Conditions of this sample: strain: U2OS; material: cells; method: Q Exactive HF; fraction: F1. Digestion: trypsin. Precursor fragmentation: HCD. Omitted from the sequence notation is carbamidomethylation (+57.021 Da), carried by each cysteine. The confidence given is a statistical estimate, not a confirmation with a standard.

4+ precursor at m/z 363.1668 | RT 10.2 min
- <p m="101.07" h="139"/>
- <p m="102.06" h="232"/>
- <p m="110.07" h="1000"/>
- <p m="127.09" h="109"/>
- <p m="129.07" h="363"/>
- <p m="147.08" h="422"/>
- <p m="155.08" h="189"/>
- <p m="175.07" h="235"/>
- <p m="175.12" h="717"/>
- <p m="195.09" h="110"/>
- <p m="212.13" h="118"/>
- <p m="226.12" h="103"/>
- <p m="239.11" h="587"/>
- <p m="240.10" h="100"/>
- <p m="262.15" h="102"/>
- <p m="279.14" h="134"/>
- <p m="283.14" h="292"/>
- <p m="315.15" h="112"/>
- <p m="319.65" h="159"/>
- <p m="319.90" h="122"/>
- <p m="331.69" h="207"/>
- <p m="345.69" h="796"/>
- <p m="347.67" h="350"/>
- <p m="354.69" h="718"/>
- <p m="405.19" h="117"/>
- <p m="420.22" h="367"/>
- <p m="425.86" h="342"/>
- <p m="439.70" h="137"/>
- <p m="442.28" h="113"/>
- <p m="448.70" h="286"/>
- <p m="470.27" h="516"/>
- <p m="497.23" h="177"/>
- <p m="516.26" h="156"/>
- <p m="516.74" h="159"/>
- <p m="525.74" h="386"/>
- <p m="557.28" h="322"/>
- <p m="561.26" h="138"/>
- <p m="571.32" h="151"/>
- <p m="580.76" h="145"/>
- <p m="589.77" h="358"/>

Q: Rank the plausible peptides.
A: SSPGAGPSDHHSASR (99%)

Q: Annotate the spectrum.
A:
  101.07 int GA-CO
  110.07 H immonium
  127.09 int PG-CO
  129.07 int GA
  147.08 a(2)
  155.08 int PG
  175.07 b(2)
  175.12 y(1)
  226.12 int PGA
  262.15 y(2)
  279.14 y(5) 2+
  283.14 int PGAG
  319.65 y(13) 4+
  319.90 y(13) 4+ 13C
  347.67 y(6) 2+
  405.19 y(7) 2+
  420.22 y(4)
  425.86 y(13) 3+
  439.70 y(8)-H2O 2+
  448.70 y(8) 2+
  497.23 y(9) 2+
  516.74 y(10)-H2O 2+
  525.74 y(10) 2+
  557.28 y(5)
  561.26 y(11) 2+
  580.76 y(12)-H2O 2+
  589.77 y(12) 2+